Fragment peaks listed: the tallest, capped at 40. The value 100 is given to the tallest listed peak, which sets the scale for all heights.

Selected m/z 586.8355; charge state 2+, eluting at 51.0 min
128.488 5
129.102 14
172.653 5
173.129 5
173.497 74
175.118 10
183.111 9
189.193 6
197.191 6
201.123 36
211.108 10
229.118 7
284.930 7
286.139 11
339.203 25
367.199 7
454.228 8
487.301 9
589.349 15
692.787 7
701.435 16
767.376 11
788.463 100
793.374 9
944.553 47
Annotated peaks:
175.12: y1 +R
487.30: y5
701.44: y7 +IT
788.46: y8 +S
944.55: y10 +GV
229.12: b2 +EV
286.14: b3 +G
211.11: b2-H2O
367.20: b4-H2O
454.23: b5-H2O
201.12: a2
ID: EVGVSITAAAVR - firm, 99%
Molecular formula: C50H89N15O17 | Monoisotopic mass: 1171.6561 Da | Error: +0.3 ppm | Explained intensity: 57% | Bond coverage: 6 of 11 | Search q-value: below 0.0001

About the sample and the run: Origin (species): Sus scrofa. Conditions of this sample: material: vocal fold; treatment: native (not decellularized). The protease here was trypsin. Acquisition instrument: Orbitrap Fusion.